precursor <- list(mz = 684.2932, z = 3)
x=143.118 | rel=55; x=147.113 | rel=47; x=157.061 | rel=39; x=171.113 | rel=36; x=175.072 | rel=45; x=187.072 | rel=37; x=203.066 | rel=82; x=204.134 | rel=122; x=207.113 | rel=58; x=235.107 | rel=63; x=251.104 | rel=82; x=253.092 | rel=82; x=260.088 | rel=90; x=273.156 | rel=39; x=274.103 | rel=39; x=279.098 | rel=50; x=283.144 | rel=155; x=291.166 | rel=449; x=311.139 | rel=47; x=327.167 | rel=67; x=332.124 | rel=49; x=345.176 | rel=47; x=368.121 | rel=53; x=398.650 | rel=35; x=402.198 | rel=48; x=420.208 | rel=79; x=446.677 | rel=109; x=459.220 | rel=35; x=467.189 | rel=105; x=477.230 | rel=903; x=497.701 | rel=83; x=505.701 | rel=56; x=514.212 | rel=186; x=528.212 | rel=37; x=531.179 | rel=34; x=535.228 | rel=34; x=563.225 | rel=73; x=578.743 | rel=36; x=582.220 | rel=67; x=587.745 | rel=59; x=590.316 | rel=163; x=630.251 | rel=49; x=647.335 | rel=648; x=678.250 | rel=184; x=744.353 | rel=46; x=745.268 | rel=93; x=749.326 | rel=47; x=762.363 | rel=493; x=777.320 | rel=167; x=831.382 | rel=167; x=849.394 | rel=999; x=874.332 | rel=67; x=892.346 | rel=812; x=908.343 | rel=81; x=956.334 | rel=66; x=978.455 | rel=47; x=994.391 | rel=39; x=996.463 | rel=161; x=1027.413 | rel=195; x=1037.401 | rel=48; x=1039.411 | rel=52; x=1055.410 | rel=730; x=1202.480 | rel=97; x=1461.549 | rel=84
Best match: FYDHDVDYFSN[Deamidated]GIGESGK, probability 0.99
Modified residues: deamidation on N11
Chemical formula: C92H123N21O33
Theoretical neutral mass: 2049.8592 Da
Intensity explained: 88%
Neutral mass: 2049.858 Da
Assigned peaks: internal-GI-CO at 143.118, y1 at 147.113, internal-GI at 171.113, internal-SN[Deamidated]-CO at 175.072, internal-GE at 187.072, internal-SN[Deamidated] at 203.066, y2 at 204.134, internal-FS-CO at 207.113, internal-FS at 235.107, internal-YD-CO at 251.104, internal-DH at 253.092, internal-SN[Deamidated]G at 260.088, y3-H2O at 273.156, internal-GES at 274.103, internal-YD at 279.098, a2 at 283.144, y3 at 291.166, b2 at 311.139, internal-DHD at 368.121, y4-H2O at 402.198, y4 at 420.208, b7++ at 446.677, y5-H2O at 459.220, internal-DHDV at 467.189, y5 at 477.230, b8++ at 528.212, internal-YDHD at 531.179, a4 at 535.228, b4 at 563.225, y6 at 590.316, y7 at 647.335, b5 at 678.250, y8-H2O at 744.353, a6 at 749.326, y8 at 762.363, b6 at 777.320, y9-H2O at 831.382, y9 at 849.394, b7-H2O at 874.332, b7 at 892.346, y10-H2O at 978.455, y10 at 996.463, a8 at 1027.413, b8-H2O at 1037.401, b8 at 1055.410, b9 at 1202.480, b12 at 1461.549

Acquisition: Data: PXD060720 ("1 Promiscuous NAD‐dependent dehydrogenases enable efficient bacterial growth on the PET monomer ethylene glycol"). Source species: Paracoccus denitrificans SD1. The study asks which enzymes let Paracoccus denitrificans grow on the PET monomer ethylene glycol. Label-free whole-cell proteomics compared cells grown on ethylene glycol with cells grown on glyoxylate, and also profiled laboratory-evolved strains grown on ethylene glycol. The sample: material: cells. Proteins were digested with trypsin. Acquisition details: instrument Orbitrap Exploris 480, fragmentation HCD.